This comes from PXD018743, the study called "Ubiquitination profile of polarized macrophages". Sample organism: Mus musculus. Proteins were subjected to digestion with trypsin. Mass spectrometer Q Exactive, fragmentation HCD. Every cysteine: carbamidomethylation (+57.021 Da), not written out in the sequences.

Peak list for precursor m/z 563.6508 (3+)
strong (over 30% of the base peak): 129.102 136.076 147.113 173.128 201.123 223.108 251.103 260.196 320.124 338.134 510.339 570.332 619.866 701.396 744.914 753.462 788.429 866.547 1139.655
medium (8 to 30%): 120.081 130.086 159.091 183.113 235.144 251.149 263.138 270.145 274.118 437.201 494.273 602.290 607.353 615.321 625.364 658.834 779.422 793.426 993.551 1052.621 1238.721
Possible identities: {"ISSYVSWIKDHLIK": 0.99}
Molecular formula: C80H125N19O21
Theoretical neutral mass: 1687.9297 Da
Bonds covered: 13 of 13
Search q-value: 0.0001
Protein match: E3 ubiquitin-protein ligase UBR4 (Ubr4, A2AN08)
Protein positions: 1047-1060
Species: Mus musculus
Neutral mass: 1687.931 Da
Ions assigned: 788.429 y13^2 | 1139.655 y9 | 136.076 imm. Y | 173.128 a2 | 744.914 y12^2 | 201.123 b2 | 320.124 SSY-18 internal | 223.108 SY-28 internal | 570.332 y9^2 | 866.547 y7 | 753.462 y6 | 251.103 SY internal | 147.113 y1 | 338.134 SSY internal | 129.102 y1-18 | 260.196 y2 | 619.866 y10^2 | 510.339 y4 | 701.396 y11^2 | 1052.621 y8 | 263.138 YV internal | 625.364 y5 | 607.353 y5-18 | 130.086 y1-17 | 1238.721 y10 | 235.144 YV-28 internal | 437.201 SSYV internal | 658.834 b11^2 | 779.422 y13-18^2 | 274.118 SW internal | 159.091 imm. W | 251.149 HL internal | 494.273 IKDH internal | 183.113 b2-18 | 270.145 b3-18